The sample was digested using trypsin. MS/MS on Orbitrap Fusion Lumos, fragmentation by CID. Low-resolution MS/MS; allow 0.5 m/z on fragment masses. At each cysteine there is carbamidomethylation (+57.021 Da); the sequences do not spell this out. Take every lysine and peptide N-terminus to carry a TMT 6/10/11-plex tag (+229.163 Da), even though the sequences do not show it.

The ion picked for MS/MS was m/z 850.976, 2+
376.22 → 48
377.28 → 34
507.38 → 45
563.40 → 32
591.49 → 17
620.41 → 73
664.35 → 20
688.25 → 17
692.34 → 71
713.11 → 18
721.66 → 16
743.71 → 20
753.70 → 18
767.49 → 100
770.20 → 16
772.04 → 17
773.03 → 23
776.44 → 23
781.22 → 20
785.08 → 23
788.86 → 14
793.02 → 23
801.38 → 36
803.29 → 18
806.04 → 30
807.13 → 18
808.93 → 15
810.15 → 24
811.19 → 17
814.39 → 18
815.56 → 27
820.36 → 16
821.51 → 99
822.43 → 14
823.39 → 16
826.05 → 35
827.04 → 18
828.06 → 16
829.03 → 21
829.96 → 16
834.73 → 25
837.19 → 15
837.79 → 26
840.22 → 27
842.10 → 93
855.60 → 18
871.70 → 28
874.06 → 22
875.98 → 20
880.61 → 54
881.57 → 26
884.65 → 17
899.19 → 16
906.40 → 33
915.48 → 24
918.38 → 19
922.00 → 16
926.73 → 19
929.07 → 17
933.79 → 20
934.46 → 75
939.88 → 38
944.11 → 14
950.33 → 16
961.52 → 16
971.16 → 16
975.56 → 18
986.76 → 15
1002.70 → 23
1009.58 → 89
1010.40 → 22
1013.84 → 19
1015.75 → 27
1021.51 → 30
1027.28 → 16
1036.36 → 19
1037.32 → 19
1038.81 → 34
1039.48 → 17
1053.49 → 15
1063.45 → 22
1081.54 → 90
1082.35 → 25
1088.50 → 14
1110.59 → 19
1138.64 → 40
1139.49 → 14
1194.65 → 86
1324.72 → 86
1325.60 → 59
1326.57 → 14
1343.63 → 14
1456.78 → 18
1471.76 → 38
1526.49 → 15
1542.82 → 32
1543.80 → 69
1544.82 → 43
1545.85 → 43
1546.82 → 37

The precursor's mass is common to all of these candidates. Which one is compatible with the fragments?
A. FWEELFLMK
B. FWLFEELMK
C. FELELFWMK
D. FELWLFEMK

Pick A, FWEELFLMK. b and y ions that find a matching peak: 15 for A, 11 for B, 8 for C and 8 for D.

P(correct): 0.99
What each peak is:
* 767.49 = y4
* 821.51 = b4
* 842.10 = p-H2O++
* 1081.54 = b6
* 1009.58 = y6
* 1194.65 = b7
* 1324.72 = y8
* 934.46 = b5
* 620.41 = y3
* 692.34 = b3
* 880.61 = y5
* 376.22 = y1
* 507.38 = y2
* 1138.64 = y7
* 563.40 = b2
* 881.57 = y5 isotope
* 1082.35 = b6 isotope
* 1063.45 = b6-H2O
* 1010.40 = y6 isotope
* 664.35 = a3
* 822.43 = b4 isotope
* 1139.49 = y7 isotope